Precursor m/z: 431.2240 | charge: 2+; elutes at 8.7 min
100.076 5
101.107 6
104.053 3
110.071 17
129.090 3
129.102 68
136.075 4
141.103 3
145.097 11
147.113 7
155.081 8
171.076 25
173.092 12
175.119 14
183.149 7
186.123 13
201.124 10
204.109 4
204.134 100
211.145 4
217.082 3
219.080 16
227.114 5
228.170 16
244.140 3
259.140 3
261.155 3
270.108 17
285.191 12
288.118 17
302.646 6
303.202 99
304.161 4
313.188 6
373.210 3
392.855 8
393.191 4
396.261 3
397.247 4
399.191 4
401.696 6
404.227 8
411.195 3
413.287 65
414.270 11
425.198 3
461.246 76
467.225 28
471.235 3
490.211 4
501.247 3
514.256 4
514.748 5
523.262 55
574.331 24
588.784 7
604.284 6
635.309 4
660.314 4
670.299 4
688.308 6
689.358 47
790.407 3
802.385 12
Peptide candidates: {"ATDIGGATR": "99%"}
Elemental formula: C34H60N12O14 | Error: -2.0 ppm | Share of listed intensity explained: 25% | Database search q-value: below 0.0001 | Taxon: Akkermansia muciniphila | Precursor neutral mass: 860.433 Da | Order taken from the database: G6-T8
Ion assignments: y1 175.119; y4 404.227; y5 461.246; y6 574.331; y7 689.358; y8 790.407; b2 173.092; b3 288.118; y2-NH3 259.140; b2-H2O 155.081; b3-H2O 270.108; a2 145.097
Looks chimeric with: DMSRPTHYER (3+), giving y2 304.161; y3 467.225; b4 490.211; y4 604.284; b6 688.308; y6 802.385

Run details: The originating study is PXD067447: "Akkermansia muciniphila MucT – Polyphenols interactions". This one is from Akkermansia muciniphila ATCC BAA-835. Proteolysis: trypsin. Fragmentation: HCD; instrument: Orbitrap Exploris 480.